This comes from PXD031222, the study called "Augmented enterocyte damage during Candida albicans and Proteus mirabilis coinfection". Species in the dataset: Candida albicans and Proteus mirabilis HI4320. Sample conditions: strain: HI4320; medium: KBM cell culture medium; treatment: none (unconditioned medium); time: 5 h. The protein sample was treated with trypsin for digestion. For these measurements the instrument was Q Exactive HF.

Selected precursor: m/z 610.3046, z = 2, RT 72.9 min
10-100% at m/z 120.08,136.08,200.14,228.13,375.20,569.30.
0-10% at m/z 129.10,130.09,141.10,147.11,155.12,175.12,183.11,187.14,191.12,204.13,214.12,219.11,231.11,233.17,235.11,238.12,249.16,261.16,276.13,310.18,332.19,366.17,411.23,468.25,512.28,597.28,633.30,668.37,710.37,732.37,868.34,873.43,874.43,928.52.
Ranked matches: {"GAFAYIEGTYK": "near certain, 99%"}
Elemental formula: C58H82N12O17
Precursor mass error: +2.1 ppm
Protein match: Outer-membrane lipoprotein LolB (lolB, B4EVR5)
Neutral mass: 1218.595 Da
What each peak is: 147.11 -> y1, 310.18 -> y2, 411.23 -> y3, 468.25 -> y4, 597.28 -> y5, 710.37 -> y6, 873.43 -> y7, 276.13 -> b3, 129.10 -> y1-18, 130.09 -> y1-17, 191.12 -> int(AF-28), 219.11 -> int(AF), 235.11 -> int(AY), 120.08 -> imm. F, 136.08 -> imm. Y